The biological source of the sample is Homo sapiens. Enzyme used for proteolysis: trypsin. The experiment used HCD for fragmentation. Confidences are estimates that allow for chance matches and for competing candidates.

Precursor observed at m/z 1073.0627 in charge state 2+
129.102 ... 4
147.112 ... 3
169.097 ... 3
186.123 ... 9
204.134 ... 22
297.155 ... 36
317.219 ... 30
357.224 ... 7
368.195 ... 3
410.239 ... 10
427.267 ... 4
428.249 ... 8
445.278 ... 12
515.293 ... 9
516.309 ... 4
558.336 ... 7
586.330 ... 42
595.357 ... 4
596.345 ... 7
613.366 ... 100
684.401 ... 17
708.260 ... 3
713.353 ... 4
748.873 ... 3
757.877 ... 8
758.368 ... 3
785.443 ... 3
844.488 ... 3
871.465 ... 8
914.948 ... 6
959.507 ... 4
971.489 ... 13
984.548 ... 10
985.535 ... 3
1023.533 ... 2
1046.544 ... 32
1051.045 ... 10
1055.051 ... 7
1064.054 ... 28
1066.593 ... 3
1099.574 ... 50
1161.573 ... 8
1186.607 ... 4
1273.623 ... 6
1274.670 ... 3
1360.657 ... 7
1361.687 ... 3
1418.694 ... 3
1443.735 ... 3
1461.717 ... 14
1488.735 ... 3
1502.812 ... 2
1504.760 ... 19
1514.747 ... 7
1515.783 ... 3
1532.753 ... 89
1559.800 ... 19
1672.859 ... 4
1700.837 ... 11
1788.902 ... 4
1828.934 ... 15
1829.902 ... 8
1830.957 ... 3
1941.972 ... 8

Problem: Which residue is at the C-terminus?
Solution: Lysine, i.e. K.

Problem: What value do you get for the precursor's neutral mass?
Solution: Neutral mass = 2 × (m/z − 1.00728) = 2144.111 Da.

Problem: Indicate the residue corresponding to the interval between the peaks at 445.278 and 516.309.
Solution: With a residue mass of 71.037, alanine (A) matches the gap of 71.031.

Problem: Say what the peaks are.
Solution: y1 +K = 147.112; y2 +G = 204.134; y3 +L = 317.219; y4 +Q = 445.278; y5 +A = 516.309; y6 +P = 613.366; y7 +A = 684.401; y8 +T = 785.443; y10 +SS = 959.507; y11 +S = 1046.544; y12 +D = 1161.573; y13 +L = 1274.670; y16 +PST = 1559.800; y19 +SAA = 1788.902; y21^2+ +TR = 1023.533; b3 +VTR = 357.224; b5 +SA = 515.293; b6 +A = 586.330; b9 +PST = 871.465; b10 +L = 984.548; b11 +D = 1099.574; b12 +S = 1186.607; b13 +S = 1273.623; b14 +S = 1360.657; b15 +T = 1461.717; b16 +A = 1532.753; b18 +PA = 1700.837; b19 +Q = 1828.934; b19^2+ = 914.948; b20 +L = 1941.972; b20^2+ = 971.489; y1-H2O = 129.102; y2-H2O = 186.123; y4-H2O = 427.267; y4-NH3 = 428.249; y6-NH3 = 596.345; b16-H2O = 1514.747; b16-H2O^2+ = 757.877; b16-NH3^2+ = 758.368; a6 = 558.336; a16 = 1504.760; parent-H2O^2+ = 1064.054; AP internal = 169.097; PAQ internal = 297.155; APAQ internal = 368.195; PAQL internal = 410.239

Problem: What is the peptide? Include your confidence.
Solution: VTRSAAPSTLDSSSTAPAQLGK
Confidence: very high, 99%